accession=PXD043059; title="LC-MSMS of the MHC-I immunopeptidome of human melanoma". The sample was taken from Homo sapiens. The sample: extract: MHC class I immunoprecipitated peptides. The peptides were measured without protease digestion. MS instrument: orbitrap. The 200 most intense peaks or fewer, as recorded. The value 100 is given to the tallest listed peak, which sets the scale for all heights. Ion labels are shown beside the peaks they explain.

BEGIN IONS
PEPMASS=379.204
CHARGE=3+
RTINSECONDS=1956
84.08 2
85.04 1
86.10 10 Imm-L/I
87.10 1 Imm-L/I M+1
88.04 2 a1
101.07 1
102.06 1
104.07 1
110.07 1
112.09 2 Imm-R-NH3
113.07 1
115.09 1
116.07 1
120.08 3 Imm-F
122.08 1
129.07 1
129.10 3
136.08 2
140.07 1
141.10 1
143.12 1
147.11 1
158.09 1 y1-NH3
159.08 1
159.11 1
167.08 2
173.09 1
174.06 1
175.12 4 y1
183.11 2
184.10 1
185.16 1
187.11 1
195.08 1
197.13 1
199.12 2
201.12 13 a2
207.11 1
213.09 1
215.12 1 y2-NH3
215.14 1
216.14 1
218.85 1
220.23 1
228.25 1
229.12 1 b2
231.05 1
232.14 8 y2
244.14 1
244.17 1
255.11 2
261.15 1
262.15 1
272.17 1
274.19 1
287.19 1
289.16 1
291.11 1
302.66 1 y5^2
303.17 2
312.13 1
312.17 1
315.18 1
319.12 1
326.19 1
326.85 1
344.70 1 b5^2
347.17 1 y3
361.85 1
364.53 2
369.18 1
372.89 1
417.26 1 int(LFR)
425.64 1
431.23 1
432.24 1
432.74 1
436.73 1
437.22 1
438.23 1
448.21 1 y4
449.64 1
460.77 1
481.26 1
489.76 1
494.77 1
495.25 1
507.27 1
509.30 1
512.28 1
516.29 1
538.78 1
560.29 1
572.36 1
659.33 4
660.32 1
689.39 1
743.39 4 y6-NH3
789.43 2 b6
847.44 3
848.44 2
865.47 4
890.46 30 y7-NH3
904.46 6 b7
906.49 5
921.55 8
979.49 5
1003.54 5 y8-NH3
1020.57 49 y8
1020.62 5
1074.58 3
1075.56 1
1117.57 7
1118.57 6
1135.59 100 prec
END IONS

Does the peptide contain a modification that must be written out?
No.

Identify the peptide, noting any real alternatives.
DLFRRTDGR - near certain, 99%

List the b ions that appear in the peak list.
b2, b5, b6 and b7.